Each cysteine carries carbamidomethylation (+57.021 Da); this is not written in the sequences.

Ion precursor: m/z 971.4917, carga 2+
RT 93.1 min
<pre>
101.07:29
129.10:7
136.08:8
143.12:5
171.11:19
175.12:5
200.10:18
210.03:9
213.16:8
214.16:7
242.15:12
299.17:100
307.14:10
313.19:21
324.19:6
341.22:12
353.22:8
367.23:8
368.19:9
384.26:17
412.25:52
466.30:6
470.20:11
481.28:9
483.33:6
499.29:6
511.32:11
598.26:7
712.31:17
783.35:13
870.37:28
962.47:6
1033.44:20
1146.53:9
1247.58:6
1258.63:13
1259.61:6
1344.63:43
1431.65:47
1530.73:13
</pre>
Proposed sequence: VAQLVSPTLYSANQYCK
Reliability: 0.99
Next best: none
Mods: only the fixed ones | Elemental formula: C86H136N22O27S | Theoretical neutral mass: 1940.9666 Da | Error: +1.2 ppm | Matched intensity: 87% | Bonds covered: 14 of 16 | Measured neutral mass: 1940.969 Da | Residues the ladder does not order: V1-A2, C16-K17
Explained peaks:
<pre>
101.07:29 (immonium Q)
129.10:7 (y1-H2O)
136.08:8 (immonium Y)
143.12:5 (a2)
171.11:19 (b2)
175.12:5 (?)
200.10:18 (int(AQ))
210.03:9 (?)
213.16:8 (int(LV))
214.16:7 (int(QL-CO))
242.15:12 (int(QL))
299.17:100 (b3)
307.14:10 (y2)
313.19:21 (int(AQL))
324.19:6 (?)
341.22:12 (int(QLV))
353.22:8 (?)
367.23:8 (?)
368.19:9 (?)
384.26:17 (a4)
412.25:52 (b4)
466.30:6 (?)
470.20:11 (y3)
481.28:9 (?)
483.33:6 (a5)
499.29:6 (?)
511.32:11 (b5)
598.26:7 (y4)
712.31:17 (y5)
783.35:13 (y6)
870.37:28 (y7)
962.47:6 (p-H2O²⁺)
1033.44:20 (y8)
1146.53:9 (y9)
1247.58:6 (y10)
1258.63:13 (?)
1259.61:6 (?)
1344.63:43 (y11)
1431.65:47 (y12)
1530.73:13 (y13)
</pre>

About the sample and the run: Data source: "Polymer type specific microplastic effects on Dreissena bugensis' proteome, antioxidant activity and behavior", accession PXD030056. The material is from Dreissena rostriformis bugensis. Conditions of this sample: material: digestive gland. Proteolysis: trypsin. Spectra were acquired on Q Exactive HF-X.